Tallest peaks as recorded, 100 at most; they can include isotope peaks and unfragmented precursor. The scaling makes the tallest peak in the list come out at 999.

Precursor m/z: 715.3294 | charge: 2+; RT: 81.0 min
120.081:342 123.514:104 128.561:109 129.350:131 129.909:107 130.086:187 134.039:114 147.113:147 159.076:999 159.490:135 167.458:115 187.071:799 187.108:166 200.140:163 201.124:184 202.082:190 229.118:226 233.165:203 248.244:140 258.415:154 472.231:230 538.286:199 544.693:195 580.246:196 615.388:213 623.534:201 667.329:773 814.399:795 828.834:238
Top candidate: DASNDLFEDYIK
Posterior probability: 90%
Calculated mass: 1428.6409 Da; Cleavages seen: 5 of 11; Protein match: Uncharacterized protein (THSYN_32475, A0A2K8UJ97); Measured neutral mass: 1428.644 Da
Matched peaks:
159.076: a2
187.071: b2
814.399: y6
667.329: y5
120.081: imm F
229.118: internal DL
538.286: y4
202.082: internal SN
130.086: y1-17
201.124: internal DL-28
147.113: y1

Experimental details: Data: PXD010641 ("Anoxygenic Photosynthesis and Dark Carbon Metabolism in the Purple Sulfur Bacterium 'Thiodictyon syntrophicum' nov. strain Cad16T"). The biological material was derived from Candidatus Thiodictyon syntrophicum str. Cad16. Sample details: strain: Cad16T; genome: GCA_002813775.1; material: cells from in situ dialysis bag culture; medium: autotrophic Pfennig's medium II; setting: Lake Cadagno chemocline, in situ. Proteolysis: trypsin. Run on Q Exactive, fragmented with HCD.